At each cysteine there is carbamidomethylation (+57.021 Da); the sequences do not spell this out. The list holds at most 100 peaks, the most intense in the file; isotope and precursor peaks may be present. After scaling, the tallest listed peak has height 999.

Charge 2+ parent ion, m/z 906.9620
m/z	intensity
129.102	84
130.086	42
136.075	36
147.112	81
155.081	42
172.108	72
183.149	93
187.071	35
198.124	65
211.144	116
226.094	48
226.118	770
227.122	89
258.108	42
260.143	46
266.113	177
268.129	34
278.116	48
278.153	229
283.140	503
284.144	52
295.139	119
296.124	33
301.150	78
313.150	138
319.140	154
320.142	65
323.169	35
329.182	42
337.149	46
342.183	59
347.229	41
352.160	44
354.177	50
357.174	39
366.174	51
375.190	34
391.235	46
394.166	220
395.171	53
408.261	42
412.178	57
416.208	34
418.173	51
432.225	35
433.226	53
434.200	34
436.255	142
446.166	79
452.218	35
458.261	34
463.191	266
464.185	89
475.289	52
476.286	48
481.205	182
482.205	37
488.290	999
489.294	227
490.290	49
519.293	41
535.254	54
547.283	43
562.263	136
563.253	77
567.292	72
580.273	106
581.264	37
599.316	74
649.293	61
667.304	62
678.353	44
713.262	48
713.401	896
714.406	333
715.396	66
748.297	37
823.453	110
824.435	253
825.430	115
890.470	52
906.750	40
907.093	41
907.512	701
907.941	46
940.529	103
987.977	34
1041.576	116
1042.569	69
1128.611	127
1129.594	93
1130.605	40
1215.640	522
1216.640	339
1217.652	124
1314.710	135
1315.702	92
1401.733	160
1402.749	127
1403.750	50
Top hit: EGPQSVSSTVQPQPIMK
Chance of being right: 99%
Runners-up: n/a
Modifications: none | Backbone bonds with an ion: 12 of 16 | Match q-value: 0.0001 | Observed mass: 1811.909 Da
Assigned peaks: 147.112 y1; 278.153 y2; 391.235 y3; 488.290 y4; 713.401 y6; 940.529 y8; 1041.576 y9; 1128.611 y10; 1215.640 y11; 1314.710 y12; 1401.733 y13; 187.071 b2; 412.178 b4; 129.102 y1-H2O; 130.086 y1-NH3; 260.143 y2-H2O; 599.316 y5-NH3; 824.435 y7-NH3; 266.113 b3-H2O; 394.166 b4-H2O; 481.205 b5-H2O; 580.273 b6-H2O; 581.264 b6-NH3; 667.304 b7-H2O; 155.081 internal GP; 183.149 internal PI-CO; 198.124 internal PQ-CO; 211.144 internal PI; 226.118 internal PQ; 283.140 internal GPQ; 295.139 internal PQS-H2O; 313.150 internal PQS; 323.169 internal PQP; 329.182 internal TVQ; 342.183 internal PIM; 354.177 internal QPQ; 375.190 internal VSST; 436.255 internal PQPI; 567.292 internal PQPIM; 227.122 internal PQ 13C; 284.144 internal GPQ 13C; 395.171 b4-H2O 13C; 482.205 b5-H2O 13C; 489.294 y4 13C; 714.406 y6 13C; 825.430 y7-NH3 13C; 1216.640 y11 13C; 1217.652 y11 13C2; 1315.702 y12 13C

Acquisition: Sample source (organism): Saccharomyces cerevisiae. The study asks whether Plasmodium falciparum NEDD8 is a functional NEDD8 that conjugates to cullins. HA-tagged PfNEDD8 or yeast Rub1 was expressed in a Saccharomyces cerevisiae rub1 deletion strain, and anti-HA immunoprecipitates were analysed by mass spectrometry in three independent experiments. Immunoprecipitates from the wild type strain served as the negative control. Sample details: strain: BY4741; material: anti-HA immunoprecipitate of cell lysate; genotype: wild type; treatment: anti-HA immunoprecipitation; medium: YPD; extract: in-gel tryptic digest. Protein digestion was performed with trypsin. These are HCD spectra acquired on Q Exactive HF.